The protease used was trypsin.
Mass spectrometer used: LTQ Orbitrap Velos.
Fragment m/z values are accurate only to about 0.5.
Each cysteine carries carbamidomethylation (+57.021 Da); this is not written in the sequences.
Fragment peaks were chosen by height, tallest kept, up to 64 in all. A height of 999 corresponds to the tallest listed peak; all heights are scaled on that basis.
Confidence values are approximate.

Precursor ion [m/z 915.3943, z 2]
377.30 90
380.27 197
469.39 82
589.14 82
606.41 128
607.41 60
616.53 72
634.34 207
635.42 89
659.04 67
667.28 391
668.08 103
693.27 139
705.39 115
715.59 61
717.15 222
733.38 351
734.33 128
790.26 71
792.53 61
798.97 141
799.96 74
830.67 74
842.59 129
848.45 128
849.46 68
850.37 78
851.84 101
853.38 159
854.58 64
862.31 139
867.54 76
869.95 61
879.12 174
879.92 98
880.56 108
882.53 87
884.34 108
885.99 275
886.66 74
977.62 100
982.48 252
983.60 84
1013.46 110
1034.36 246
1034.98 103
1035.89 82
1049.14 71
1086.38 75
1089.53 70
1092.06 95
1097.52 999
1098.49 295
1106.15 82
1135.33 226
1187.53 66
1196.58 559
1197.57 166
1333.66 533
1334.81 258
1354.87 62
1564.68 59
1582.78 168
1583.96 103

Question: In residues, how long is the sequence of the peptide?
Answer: The peptide is 15 residues long.

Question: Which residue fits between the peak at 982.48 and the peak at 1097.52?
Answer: The gap equals 115.04 and corresponds to aspartate (D), which has a residue mass of 115.03.

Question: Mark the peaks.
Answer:
* 1097.52 = y(9)
* 1196.58 = y(10)
* 1333.66 = y(11)
* 667.28 = y(11)^2+
* 733.38 = b(6)
* 1098.49 = y(9) isotope
* 1334.81 = y(11) isotope
* 982.48 = y(8)
* 717.15 = y(12)^2+
* 634.34 = b(5)
* 380.27 = b(3)-H2O
* 1582.78 = b(13)
* 1197.57 = y(10) isotope
* 853.38 = y(7)
* 693.27 = y(6)
* 734.33 = b(6) isotope
* 606.41 = a(5)
* 848.45 = b(7)
* 705.39 = a(6)
* 1583.96 = b(13) isotope
* 977.62 = b(8)
* 377.30 = y(3)
* 635.42 = b(5) isotope
* 983.60 = y(8) isotope
* 469.39 = a(4)
* 616.53 = b(5)-H2O
* 849.46 = b(7) isotope
* 854.58 = y(7) isotope
* 715.59 = b(6)-H2O
* 1564.68 = b(13)-H2O

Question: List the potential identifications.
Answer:
- FSYVHVDECGCVETK - 99%

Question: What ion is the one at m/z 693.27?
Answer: The peak at m/z 693.27 comes from y(6), that is, the last 6 residues (GCVETK), charge 1+.

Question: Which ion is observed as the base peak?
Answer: For m/z 1097.52, the assignment is y(9): the last 9 residues (DECGCVETK), charge 1+.

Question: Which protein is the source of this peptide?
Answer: Mucin-5B (MUC5B, Q98UI9), residues 2088 to 2102 (shared; other genes: 1).

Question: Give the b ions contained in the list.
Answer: b5, b6, b7, b8 and b13.